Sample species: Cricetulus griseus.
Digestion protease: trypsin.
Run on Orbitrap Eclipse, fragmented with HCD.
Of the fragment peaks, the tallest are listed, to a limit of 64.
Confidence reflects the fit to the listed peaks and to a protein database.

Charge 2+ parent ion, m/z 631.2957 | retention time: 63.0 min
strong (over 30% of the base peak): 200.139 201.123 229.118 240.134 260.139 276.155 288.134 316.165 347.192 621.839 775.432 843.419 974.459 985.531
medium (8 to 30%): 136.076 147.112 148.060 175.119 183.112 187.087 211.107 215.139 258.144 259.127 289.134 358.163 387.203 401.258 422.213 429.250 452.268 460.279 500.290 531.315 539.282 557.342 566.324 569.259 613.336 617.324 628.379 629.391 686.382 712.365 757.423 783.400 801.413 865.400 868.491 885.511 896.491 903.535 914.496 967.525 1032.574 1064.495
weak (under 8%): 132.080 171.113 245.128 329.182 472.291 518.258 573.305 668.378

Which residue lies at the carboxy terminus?
Residue: lysine (K).

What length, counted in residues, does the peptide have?
10 residues in total.

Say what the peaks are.
147.112 (y1) | 518.258 (y4) | 617.324 (y5) | 843.419 (y7) | 422.213 (y7++) | 974.459 (y8) | 288.134 (b2) | 258.144 (y2-NH3) | 260.139 (a2) | 569.259 (int PEVQD)

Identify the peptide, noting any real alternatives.
TWMPEVQDQK (almost certain, 99%)